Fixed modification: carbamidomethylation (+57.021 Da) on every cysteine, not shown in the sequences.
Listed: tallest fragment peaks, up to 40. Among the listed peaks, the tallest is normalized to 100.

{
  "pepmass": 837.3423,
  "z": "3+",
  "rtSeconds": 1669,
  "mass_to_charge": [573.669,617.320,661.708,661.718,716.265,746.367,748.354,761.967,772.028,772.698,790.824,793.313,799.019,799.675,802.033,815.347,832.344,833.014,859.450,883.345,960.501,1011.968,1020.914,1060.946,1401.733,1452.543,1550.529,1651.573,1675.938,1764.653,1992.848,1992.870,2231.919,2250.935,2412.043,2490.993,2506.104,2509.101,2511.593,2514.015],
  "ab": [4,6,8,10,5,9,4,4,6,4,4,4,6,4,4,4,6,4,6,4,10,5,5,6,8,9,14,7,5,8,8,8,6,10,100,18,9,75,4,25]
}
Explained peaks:
617.32	y5
661.71	b10++
746.37	y6
859.45	y7
960.50	y8
1011.97	y17-H3PO4++
1060.95	y17++
1401.73	y12
1452.54	b12-H3PO4
1550.53	b12
1651.57	b13
1764.65	b14
2231.92	y18-H2O
Candidates:
- MEEES(ph)QS(ph)QGRDLTLEENQVK 0.90
Monoisotopic mass: 2509.0081 Da
Precursor error: -1.2 ppm
Share of listed intensity explained: 23%
Source protein: Structural maintenance of chromosomes protein 1A (SMC1A, Q14683)
Taxon: Homo sapiens
Order taken from the database: M1-E3, E4-Q8, G9-R10, D11-L12, E16-K20

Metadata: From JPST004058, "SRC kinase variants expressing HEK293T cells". Sample organism: Homo sapiens. Conditions of this sample: strain: HEK293T; material: cell lysate; extract: TiO2 phosphopeptide enrichment; genotype: GFP only (control). Proteins were digested with trypsin.